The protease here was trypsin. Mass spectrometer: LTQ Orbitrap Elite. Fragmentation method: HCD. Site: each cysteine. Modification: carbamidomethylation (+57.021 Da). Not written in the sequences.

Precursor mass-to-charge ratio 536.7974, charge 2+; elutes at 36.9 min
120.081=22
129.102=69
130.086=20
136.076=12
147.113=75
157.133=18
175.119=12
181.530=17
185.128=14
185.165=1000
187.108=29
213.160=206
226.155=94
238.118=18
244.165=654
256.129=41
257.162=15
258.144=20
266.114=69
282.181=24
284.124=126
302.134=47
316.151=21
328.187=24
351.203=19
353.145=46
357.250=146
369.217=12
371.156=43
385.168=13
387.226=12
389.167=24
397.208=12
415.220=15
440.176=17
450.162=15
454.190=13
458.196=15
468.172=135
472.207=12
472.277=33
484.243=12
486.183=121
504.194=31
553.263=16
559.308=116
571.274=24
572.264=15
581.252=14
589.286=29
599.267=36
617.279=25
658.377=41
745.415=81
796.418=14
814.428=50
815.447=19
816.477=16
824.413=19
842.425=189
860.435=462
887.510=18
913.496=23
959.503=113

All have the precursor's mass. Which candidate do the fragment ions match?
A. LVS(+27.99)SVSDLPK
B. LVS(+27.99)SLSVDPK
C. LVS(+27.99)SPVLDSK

A (LVS(+27.99)SVSDLPK). Match counts for b and y ions: 12 for A, 9 for B and 8 for C.

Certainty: 85%
Peak identities: 129.10 (y1-H2O), 130.09 (y1-NH3), 147.11 (y1), 185.17 (a2), 187.11 (internal SV), 213.16 (b2), 226.16 (y2-H2O), 244.17 (y2), 284.12 (internal VS(+27.99)S-H2O), 302.13 (internal VS(+27.99)S), 316.15 (internal SDL), 328.19 (b3), 357.25 (y3), 387.23 (a4), 389.17 (internal S(+27.99)SVS), 397.21 (b4-H2O), 415.22 (b4), 472.28 (y4), 559.31 (y5), 658.38 (y6), 745.42 (y7), 842.43 (y8-H2O), 860.44 (y8), 959.50 (y9)